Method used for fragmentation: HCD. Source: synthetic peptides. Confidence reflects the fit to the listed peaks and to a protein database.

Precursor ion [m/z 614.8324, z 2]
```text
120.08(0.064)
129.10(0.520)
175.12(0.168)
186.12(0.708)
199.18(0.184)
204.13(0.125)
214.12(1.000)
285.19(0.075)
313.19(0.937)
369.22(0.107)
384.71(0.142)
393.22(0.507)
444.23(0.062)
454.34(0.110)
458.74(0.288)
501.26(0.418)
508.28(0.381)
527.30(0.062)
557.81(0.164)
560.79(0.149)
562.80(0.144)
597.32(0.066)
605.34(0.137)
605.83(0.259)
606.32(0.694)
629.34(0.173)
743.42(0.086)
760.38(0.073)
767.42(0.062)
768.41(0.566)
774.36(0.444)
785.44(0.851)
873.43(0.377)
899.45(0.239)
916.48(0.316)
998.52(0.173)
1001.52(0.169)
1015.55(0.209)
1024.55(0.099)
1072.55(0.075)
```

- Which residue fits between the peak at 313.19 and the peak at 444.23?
  The spacing comes out at 131.04. That corresponds to methionine (M), residue mass 131.04.

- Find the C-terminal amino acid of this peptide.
  Arginine, i.e. R.

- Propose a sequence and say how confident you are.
  NVVMPGSVRNR
P(correct): 99%
Alternatives: nothing close

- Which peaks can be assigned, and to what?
  175.12 is y_1; 186.12 is a_2; 214.12 is b_2; 285.19 is a_3; 313.19 is b_3; 384.71 is y_7-NH3++; 393.22 is y_7++; 444.23 is b_4; 458.74 is y_8++; 508.28 is y_9++; 557.81 is y_10++; 605.83 is precursor-H2O++; 606.32 is precursor-NH3++; 767.42 is y_7-H2O; 768.41 is y_7-NH3; 785.44 is y_7; 899.45 is y_8-NH3; 916.48 is y_8; 998.52 is y_9-NH3; 1015.55 is y_9
Probably mixed in: LIKVC[+57.0215]SSAPPR/2 at m/z 614.35, with 454.34 is b_4; 527.30 is y_5; 774.36 is y_7; 873.43 is y_8; 1001.52 is y_9